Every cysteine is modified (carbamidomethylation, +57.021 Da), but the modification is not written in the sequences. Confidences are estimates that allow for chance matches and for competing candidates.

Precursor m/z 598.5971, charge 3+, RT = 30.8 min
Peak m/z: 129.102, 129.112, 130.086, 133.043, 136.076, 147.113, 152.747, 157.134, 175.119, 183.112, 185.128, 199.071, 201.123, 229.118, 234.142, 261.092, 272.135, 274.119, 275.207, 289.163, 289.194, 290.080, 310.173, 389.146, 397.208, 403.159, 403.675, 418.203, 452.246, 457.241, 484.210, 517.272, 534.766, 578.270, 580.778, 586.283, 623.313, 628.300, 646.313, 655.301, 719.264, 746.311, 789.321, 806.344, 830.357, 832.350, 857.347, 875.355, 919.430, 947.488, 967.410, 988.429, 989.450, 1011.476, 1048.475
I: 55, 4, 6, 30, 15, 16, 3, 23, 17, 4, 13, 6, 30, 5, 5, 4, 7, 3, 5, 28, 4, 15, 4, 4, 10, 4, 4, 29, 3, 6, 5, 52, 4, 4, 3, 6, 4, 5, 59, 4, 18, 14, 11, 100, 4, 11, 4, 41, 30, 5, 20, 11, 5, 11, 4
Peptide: GVKGDECQ(+0.98)LCEVENR 99%
Mods: deamidation on Q8; Elemental formula: C70H116N22O29S2; Intensity explained: 72%; Protein's organism: Homo sapiens
Fragment matches: 129.10 is a(2), 129.11 is immonium R, 133.04 is immonium C(cam), 175.12 is y(1), 201.12 is int EV-CO, 229.12 is int EV, 272.14 is y(2)-NH3, 289.16 is y(2), 290.08 is int EC, 389.15 is int CEV, 403.68 is y(6)++, 418.20 is y(3), 457.24 is b(5), 517.27 is y(4), 586.28 is b(6), 628.30 is y(5)-H2O, 646.31 is y(5), 746.31 is b(7), 789.32 is y(6)-NH3, 806.34 is y(6), 857.35 is b(8)-H2O, 875.36 is b(8), 919.43 is y(7), 988.43 is b(9), 1048.48 is y(8)

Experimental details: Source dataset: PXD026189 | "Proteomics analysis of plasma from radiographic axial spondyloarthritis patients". Sample species: Homo sapiens. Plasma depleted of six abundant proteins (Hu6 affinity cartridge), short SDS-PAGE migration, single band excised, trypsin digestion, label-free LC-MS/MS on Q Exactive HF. Conditions of this sample: material: depleted plasma; treatment: adalimumab; clinical group: axial spondyloarthritis, non-responder. enzyme=trypsin. What were the spectra measured on? Q Exactive HF.